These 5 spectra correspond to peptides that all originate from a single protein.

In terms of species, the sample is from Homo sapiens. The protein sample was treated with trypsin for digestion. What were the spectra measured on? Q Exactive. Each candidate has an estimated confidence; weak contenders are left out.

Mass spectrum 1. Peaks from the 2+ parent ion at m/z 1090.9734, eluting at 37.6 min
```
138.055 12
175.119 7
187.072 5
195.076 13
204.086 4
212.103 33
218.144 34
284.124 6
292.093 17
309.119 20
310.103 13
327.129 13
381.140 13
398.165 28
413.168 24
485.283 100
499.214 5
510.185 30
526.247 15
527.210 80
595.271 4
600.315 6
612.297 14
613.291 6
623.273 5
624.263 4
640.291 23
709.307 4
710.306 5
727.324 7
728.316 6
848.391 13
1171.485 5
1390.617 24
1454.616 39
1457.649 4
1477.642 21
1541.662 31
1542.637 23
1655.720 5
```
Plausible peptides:
1. NPDAEISPWC[Carbamidomethyl]YTM[Oxidation]DPNVR [99%]
Identified fragments: y1 = 175.119, y4 = 485.283, y5 = 600.315, y7 = 848.391, y9 = 1171.485, y11 = 1454.616, y12 = 1541.662, b2 = 212.103, b3 = 327.129, b4 = 398.165, b5 = 527.210, b6 = 640.291, b7 = 727.324, y11-CH4SO = 1390.617, y12-CH4SO = 1477.642, b2-NH3 = 195.076, b3-H2O = 309.119, b3-NH3 = 310.103, b4-NH3 = 381.140, b5-NH3 = 510.185, b6-NH3 = 623.273, b7-H2O = 709.307, b7-NH3 = 710.306, a5 = 499.214, a6 = 612.297, internal DA = 187.072, internal PDA = 284.124, internal PDAE = 413.168, internal PDAEI = 526.247

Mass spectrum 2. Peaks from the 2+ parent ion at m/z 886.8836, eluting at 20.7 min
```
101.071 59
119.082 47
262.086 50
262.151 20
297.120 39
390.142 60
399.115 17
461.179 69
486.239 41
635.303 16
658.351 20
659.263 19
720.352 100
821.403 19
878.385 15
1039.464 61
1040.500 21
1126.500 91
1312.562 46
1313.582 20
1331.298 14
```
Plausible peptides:
1. TC[Carbamidomethyl]QAWSSMTPHSHSR [99%]
Identified fragments: y2 = 262.151, y4 = 486.239, y6 = 720.352, y7 = 821.403, y9 = 1039.464, y10 = 1126.500, y11 = 1312.562, b2 = 262.086, b3 = 390.142, b4 = 461.179, precursor-NH3(2+) = 878.385, imm. Q = 101.071

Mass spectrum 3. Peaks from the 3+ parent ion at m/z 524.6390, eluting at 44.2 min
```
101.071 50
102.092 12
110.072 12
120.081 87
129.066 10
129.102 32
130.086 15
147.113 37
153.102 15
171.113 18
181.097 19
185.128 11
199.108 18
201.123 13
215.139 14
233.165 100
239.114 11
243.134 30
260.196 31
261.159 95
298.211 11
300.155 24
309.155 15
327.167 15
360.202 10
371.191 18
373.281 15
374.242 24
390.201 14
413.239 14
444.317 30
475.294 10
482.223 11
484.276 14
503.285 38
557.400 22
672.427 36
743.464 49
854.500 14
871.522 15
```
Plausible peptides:
1. LFLEPTQADIALLK [99%]
Identified fragments: y1 = 147.113, y2 = 260.196, y3 = 373.281, y4 = 444.317, y5 = 557.400, y6 = 672.427, y7 = 743.464, y8 = 871.522, b2 = 261.159, b3 = 374.242, b4 = 503.285, y1-H2O = 129.102, y1-NH3 = 130.086, y8-NH3 = 854.500, a2 = 233.165, a4 = 475.294, internal PT-CO = 171.113, internal PT-H2O = 181.097, internal IA = 185.128, internal PT = 199.108, internal LE-CO = 215.139, internal LE = 243.134, internal IAL = 298.211, internal ADI = 300.155, internal PTQ-H2O = 309.155, internal PTQ = 327.167, internal ADIA = 371.191, internal FLE = 390.201, internal DIAL = 413.239, imm. Q = 101.071, imm. F = 120.081

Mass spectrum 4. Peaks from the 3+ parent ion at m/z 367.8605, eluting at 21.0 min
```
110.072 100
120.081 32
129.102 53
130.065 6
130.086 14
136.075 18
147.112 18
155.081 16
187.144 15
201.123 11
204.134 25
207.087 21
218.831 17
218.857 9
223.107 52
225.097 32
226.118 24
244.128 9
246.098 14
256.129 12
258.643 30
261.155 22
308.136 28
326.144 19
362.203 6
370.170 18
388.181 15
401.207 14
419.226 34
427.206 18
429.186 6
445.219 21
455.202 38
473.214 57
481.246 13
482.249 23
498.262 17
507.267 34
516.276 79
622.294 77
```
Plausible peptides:
1. HSTFIPGTNK [99%]
Identified fragments: y1 = 147.112, y2 = 261.155, y3 = 362.203, y4 = 419.226, y5 = 516.276, y5(2+) = 258.643, b2 = 225.097, b3 = 326.144, b4 = 473.214, y1-H2O = 129.102, y1-NH3 = 130.086, y2-NH3 = 244.128, y5-H2O = 498.262, b2-H2O = 207.087, b3-H2O = 308.136, b4-H2O = 455.202, a4 = 445.219, internal PG = 155.081, internal PGT = 256.129, internal PGTN = 370.170, imm. H = 110.072, imm. F = 120.081

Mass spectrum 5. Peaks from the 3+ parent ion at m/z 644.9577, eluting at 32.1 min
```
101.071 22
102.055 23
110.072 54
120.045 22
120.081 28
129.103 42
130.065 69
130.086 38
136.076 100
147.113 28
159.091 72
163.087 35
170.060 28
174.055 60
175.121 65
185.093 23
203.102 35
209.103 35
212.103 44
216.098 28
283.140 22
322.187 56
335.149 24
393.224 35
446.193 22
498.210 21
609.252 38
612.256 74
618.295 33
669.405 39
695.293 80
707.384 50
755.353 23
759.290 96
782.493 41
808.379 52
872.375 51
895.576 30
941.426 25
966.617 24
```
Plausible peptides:
1. TTENYPNAGLIM[Oxidation]NYC[Carbamidomethyl]R [99%]
Identified fragments: y1 = 175.121, y2 = 335.149, y3 = 498.210, y4 = 612.256, y5 = 759.290, y6 = 872.375, b2 = 203.102, b4 = 446.193, b5 = 609.252, y5-CH4SO = 695.293, y6-CH4SO = 808.379, b2-H2O = 185.093, internal PNA = 283.140, imm. E = 102.055, imm. Y = 136.076

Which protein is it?
Apolipoprotein(a) (LPA, P08519).